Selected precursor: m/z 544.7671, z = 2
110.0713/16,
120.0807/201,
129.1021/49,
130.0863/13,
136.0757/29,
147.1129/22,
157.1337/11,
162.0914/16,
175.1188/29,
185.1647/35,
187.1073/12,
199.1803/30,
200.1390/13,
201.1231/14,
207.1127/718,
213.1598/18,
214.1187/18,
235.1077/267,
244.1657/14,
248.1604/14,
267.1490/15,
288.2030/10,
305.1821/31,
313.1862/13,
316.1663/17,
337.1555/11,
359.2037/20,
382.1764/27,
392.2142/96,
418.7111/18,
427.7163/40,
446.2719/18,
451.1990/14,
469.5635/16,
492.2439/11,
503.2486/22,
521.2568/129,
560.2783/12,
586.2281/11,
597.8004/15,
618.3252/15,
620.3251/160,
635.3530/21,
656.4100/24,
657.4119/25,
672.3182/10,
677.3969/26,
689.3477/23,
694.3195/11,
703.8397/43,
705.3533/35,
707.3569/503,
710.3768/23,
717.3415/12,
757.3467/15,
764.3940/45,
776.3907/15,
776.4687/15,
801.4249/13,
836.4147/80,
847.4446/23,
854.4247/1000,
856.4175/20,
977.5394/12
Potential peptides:
1) SFFSVESGTK (99%)
Monoisotopic mass: 1087.5186 Da | Error: +1.0 ppm | Matched intensity: 81% | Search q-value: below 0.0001 | Protein: Zinc finger protein 638 (ZNF638, Q14966) | Residues: 283-292 | Organism: Homo sapiens | Precursor neutral mass: 1087.520 Da | Order taken from the database: S1-F2
Interpreted peaks: imm F 120.0807; y1-H2O 129.1021; y1-NH3 130.0863; y1 147.1129; SV internal 187.1073; a2 207.1127; b2 235.1077; y2 248.1604; y3 305.1821; b3 382.1764; y4 392.2142; y8-H2O 2+ 418.7111; y8 2+ 427.7163; b4-H2O 451.1990; y9-H2O 2+ 492.2439; y5-H2O 503.2486; y5 521.2568; y6 620.3251; y7-H2O 689.3477; y7 707.3569; y8-H2O 836.4147; y8 854.4247

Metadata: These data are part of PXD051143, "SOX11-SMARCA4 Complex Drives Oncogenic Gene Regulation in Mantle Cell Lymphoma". The sample comes from Homo sapiens. Sample details: strain: JVM2; material: nuclear protein extract; genotype: BioID2 only (control); treatment: doxycycline 0.1 ug/mL and biotin 50 uM; time: 24 h; extract: streptavidin pull-down of biotinylated proteins. The digesting enzyme was trypsin. Data were collected with HCD fragmentation on Orbitrap Fusion Lumos.